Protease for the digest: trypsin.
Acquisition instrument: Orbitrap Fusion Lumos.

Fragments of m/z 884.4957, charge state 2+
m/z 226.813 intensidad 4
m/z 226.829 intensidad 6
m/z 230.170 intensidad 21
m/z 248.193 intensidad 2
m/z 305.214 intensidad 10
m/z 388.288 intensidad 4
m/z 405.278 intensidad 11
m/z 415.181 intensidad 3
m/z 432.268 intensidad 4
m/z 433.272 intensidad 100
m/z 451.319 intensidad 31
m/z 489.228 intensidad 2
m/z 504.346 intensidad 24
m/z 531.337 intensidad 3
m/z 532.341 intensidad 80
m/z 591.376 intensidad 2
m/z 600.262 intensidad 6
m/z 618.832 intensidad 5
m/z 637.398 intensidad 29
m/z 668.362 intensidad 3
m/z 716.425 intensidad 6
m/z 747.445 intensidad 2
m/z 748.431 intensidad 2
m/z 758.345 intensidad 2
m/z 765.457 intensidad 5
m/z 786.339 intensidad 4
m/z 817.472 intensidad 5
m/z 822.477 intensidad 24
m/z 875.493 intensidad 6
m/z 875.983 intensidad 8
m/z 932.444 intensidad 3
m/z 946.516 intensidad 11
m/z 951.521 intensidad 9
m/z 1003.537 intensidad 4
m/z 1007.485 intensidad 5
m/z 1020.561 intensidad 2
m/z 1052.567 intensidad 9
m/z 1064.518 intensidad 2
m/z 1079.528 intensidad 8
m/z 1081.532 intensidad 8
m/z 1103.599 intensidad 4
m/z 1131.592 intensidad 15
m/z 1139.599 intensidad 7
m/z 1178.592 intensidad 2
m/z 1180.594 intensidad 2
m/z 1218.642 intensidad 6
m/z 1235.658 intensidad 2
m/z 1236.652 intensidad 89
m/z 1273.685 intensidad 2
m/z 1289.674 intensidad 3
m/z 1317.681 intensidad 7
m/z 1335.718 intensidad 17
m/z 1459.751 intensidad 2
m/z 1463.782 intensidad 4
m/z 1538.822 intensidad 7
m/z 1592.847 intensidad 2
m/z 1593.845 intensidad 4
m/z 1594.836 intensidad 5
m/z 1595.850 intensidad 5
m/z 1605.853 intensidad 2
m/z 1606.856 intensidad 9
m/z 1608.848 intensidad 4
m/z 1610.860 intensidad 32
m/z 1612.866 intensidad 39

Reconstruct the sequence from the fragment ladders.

The neutral mass calculated from the precursor m/z 884.4957 and charge 2+ is 1766.977 Da.

For the y series, read from the C-terminus and start from water plus a proton (19.018):
y1 451.319: +432.301 = K(+304.21)
y2 637.398: +186.079 = W
y3 765.457: +128.059 = Q
y4 822.477: +57.020 = G
y5 951.521: +129.044 = E
y6 1052.567: +101.046 = T
y7 1139.599: +87.032 = S
y8 1236.652: +97.053 = P
y9 1335.718: +99.066 = V
The whole peptide (MH+) lies 432.27 above the last y ion, matching Q with the terminal +304.21

b ions: N-terminus first, starting mass one proton (1.007):
b1 433.272: +432.265 = Q with the terminal +304.21
b2 532.341: +99.069 = V
b4 716.425: +184.084 = tentatively P + S, order unknown
b5 817.472: +101.047 = T
b6 946.516: +129.044 = E
b7 1003.537: +57.021 = G
b8 1131.592: +128.055 = Q
b9 1317.681: +186.089 = W
Mass difference, last b ion to MH+ minus H2O: 432.29 = K(+304.21)

We match the spectrum to (+304.21)-QVPSTEGQWK(+304.21), calculated mass 1766.981 Da.

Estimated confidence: 99%
What each peak is: whole tag 305.214; a1 405.278; internal-PSTE 415.181; b1 433.272; y1 451.319; a2 504.346; b2 532.341; internal-PSTEGQ 600.262; y8^2 618.832; y2 637.398; y9^2 668.362; b4 716.425; y3-18 747.445; y3-17 748.431; y3 765.457; b5 817.472; y4 822.477; precursor-18^2 875.493; precursor-17^2 875.983; b6 946.516; y5 951.521; b7 1003.537; y6 1052.567; a8 1103.599; b8 1131.592; y7 1139.599; y8-18 1218.642; y8 1236.652; a9 1289.674; b9 1317.681; y9 1335.718